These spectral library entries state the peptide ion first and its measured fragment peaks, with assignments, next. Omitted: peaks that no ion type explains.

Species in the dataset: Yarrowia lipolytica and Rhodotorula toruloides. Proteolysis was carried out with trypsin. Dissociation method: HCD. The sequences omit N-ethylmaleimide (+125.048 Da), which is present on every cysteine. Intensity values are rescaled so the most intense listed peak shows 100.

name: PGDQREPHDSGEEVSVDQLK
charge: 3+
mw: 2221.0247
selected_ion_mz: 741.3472
peaks:
  147.111: 25  # y1
  260.194: 16  # y2
  270.106: 21  # b3
  459.212: 47  # b8^2
  503.277: 14  # y4
  516.725: 83  # b9^2
  560.241: 33  # b10^2
  588.752: 15  # b11^2
  651.645: 26  # y17^3
  653.272: 60  # b12^2
  655.310: 14  # a6
  683.307: 71  # b6
  689.377: 47  # y6
  708.995: 14  # y19^3
  717.794: 100  # b13^2
  735.341: 80  # precursor-18^3
  767.327: 70  # b14^2
  770.362: 79  # y14^2
  788.446: 34  # y7
  801.840: 36  # b15-18^2
  810.844: 35  # b15^2
  851.366: 25  # b16-18^2
  860.378: 14  # b16^2
  917.890: 76  # b17^2
  972.917: 13  # b18-18^2
  976.965: 24  # y17^2
  981.918: 80  # b18^2
  1038.457: 24  # b19^2
  1062.977: 27  # y19^2
  1103.546: 27  # y10
  1190.581: 53  # y11
  1305.609: 42  # y12
Match probability: 0.99

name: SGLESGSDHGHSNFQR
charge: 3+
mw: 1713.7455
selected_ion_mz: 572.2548
peaks:
  110.070: 3  # H immonium
  117.065: 2  # a2
  145.059: 5  # b2
  175.118: 4  # y1
  215.138: 5  # int(LE-28)
  243.133: 7  # int(LE)
  258.144: 12  # b3
  303.175: 2  # y2
  369.177: 3  # b4-18
  387.186: 5  # b4
  491.733: 21  # y8^2
  566.253: 6  # precursor-18^3
  592.763: 4  # y10^2
  621.273: 26  # y11^2
  651.318: 6  # y5
  655.784: 12  # y12-18^2
  664.789: 100  # y12^2
  720.305: 37  # y13-18^2
  729.310: 84  # y13^2
  785.851: 17  # y14^2
  814.355: 8  # y15^2
  845.397: 12  # y7
  982.445: 3  # y8
Match probability: 0.99

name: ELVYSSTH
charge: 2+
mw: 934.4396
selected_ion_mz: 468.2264
peaks:
  110.070: 8  # H immonium
  136.074: 34  # Y immonium
  156.076: 49  # y1
  215.138: 64  # a2
  225.122: 11  # b2-18
  235.143: 12  # int(VY-28)
  239.112: 5  # y2-18
  243.132: 33  # b2
  257.123: 15  # y2
  263.138: 5  # int(VY)
  297.628: 7  # y5^2
  324.191: 10  # b3-18
  342.202: 5  # b3
  344.156: 18  # y3
  347.162: 5  # y6^2
  413.176: 6  # y4-18
  431.187: 61  # y4
  576.241: 12  # y5-18
  594.250: 100  # y5
  693.318: 47  # y6
Match probability: 0.99

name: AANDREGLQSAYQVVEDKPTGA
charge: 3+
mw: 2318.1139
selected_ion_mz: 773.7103
peaks:
  136.074: 33  # Y immonium
  244.127: 16  # int(DK)
  292.127: 27  # int(YQ)
  344.144: 6  # int(VED)
  345.175: 28  # y4
  472.239: 9  # int(VEDK)
  473.271: 14  # y5
  478.233: 9  # b9^2
  512.743: 32  # b10-18^2
  521.748: 15  # b10^2
  548.261: 26  # b11-18^2
  557.266: 21  # b11^2
  588.296: 30  # y6
  638.798: 19  # b12^2
  693.823: 8  # b13-18^2
  699.332: 17  # y7-18
  702.827: 28  # b13^2
  717.340: 50  # y7
  743.357: 7  # b14-18^2
  752.362: 27  # b14^2
  816.408: 100  # y8
  827.399: 28  # b8
  915.477: 62  # y9
  955.458: 31  # b9
  1026.507: 13  # y10-17
  1042.487: 19  # b10
  1043.532: 19  # y10
  1085.530: 11  # a11
  1113.527: 76  # b11
  1206.599: 18  # y11
  1248.597: 8  # a12
  1276.592: 42  # b12
  1364.663: 7  # y13
  1404.656: 19  # b13
Match probability: 0.99

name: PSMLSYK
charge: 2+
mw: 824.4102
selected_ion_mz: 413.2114
peaks:
  129.101: 16  # y1-18
  130.085: 12  # y1-17
  136.075: 11  # Y immonium
  147.112: 21  # y1
  157.096: 23  # a2
  167.081: 6  # b2-18
  185.091: 18  # b2
  191.084: 4  # int(SM-28)
  201.123: 3  # int(LS)
  219.079: 6  # int(SM)
  245.131: 4  # int(ML)
  292.164: 3  # y2-18
  298.121: 6  # b3-18
  310.175: 17  # y2
  314.151: 3  # int(SML-18)
  316.131: 7  # b3
  332.162: 7  # int(SML)
  379.197: 3  # y3-18
  397.207: 28  # y3
  404.208: 3  # precursor-18^2
  419.195: 5  # int(SMLS)
  429.218: 2  # b4
  498.237: 3  # b5-18
  510.290: 16  # y4
  641.331: 34  # y5
  710.353: 6  # y6-18
  728.363: 100  # y6
Match probability: 0.99

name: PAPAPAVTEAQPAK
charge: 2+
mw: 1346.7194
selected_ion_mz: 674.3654
peaks:
  129.102: 3  # y1-18
  141.102: 42  # a2
  147.112: 4  # y1
  169.097: 62  # b2
  200.139: 3  # y2-18
  240.134: 6  # int(APA)
  266.150: 13  # b3
  268.165: 9  # int(PAV)
  309.192: 7  # a4
  315.203: 23  # y3
  337.187: 22  # b4
  426.234: 4  # y4-17
  436.256: 5  # int(PAPAV)
  497.272: 3  # y5-17
  498.256: 3  # int(PAVTE)
  506.277: 100  # y10^2
  514.299: 7  # y5
  541.796: 8  # y11^2
  569.293: 4  # int(PAVTEA)
  590.322: 37  # y12^2
  625.841: 9  # y13^2
  643.341: 7  # y6
  744.390: 31  # y7
  843.456: 22  # y8
  914.492: 16  # y9
  1011.544: 97  # y10
  1033.526: 3  # b11
  1082.582: 15  # y11
  1179.633: 33  # y12
  1250.671: 4  # y13
Match probability: 0.99